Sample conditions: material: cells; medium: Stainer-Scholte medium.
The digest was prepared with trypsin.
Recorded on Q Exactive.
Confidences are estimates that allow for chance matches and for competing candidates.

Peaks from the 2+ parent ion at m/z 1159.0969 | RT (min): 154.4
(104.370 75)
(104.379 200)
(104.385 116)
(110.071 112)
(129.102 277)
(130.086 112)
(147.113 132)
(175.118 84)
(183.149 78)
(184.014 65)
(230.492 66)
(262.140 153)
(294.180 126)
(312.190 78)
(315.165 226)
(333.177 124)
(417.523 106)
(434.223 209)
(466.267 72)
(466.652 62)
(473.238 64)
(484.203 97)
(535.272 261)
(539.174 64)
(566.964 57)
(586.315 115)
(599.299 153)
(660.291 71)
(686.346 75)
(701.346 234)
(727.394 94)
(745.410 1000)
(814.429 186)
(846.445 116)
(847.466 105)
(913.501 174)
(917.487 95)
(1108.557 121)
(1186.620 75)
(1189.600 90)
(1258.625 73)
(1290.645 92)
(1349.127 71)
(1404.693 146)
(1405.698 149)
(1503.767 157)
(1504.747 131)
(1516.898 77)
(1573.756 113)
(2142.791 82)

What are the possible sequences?
KADGTLDIVNTSNAATPLTTADK, probability 99%

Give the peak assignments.
ion	m/z
y1-H2O	129.102
y1-NH3	130.086
y1	147.113
y2	262.140
internal TPL-H2O	294.180
internal TPL	312.190
b3	315.165
y3	333.177
y4	434.223
b5	473.238
y5	535.272
b6	586.315
b12-H2O++	599.299
b7	701.346
y7-H2O	727.394
y7	745.410
b8	814.429
y8	846.445
b9	913.501
y9	917.487
y12	1189.600
y13	1290.645
y14	1404.693
y14 13C	1405.698
y15	1503.767

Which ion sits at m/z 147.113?
Identity of m/z 147.113: y1 - the last residue (K), charge 1+.